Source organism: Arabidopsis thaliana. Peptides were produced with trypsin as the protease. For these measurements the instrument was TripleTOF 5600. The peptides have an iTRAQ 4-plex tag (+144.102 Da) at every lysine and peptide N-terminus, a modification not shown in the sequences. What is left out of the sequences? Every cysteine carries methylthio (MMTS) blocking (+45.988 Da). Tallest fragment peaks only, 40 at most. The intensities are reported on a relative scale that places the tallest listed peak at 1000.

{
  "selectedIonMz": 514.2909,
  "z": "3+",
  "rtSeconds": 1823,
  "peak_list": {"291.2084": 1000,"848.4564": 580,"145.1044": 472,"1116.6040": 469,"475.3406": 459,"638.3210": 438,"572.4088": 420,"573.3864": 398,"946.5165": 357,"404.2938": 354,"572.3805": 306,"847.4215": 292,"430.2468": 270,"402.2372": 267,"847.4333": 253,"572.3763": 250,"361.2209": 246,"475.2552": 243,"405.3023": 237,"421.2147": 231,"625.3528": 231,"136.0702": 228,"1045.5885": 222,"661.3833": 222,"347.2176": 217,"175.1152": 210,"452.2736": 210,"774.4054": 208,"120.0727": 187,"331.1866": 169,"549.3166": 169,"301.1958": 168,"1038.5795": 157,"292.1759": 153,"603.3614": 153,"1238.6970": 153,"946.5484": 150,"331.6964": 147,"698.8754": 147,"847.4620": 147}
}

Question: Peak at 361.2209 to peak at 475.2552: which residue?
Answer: A gap of 114.0343 fits asparagine (N), residue mass 114.0429.

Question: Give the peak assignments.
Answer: 175.1152: y1, 292.1759: b1, 347.2176: b3++, 361.2209: y3, 421.2147: b2, 452.2736: b5++, 475.2552: y4, 625.3528: y9++, 638.3210: y5, 848.4564: y7

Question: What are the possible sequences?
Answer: FEKPIYNSVR
Confidence: 99%
Not ruled out: none

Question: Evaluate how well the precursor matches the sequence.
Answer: Computed m/z 514.2957, giving -9.4 ppm error.

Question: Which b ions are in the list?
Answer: b1, b2, b3 and b5.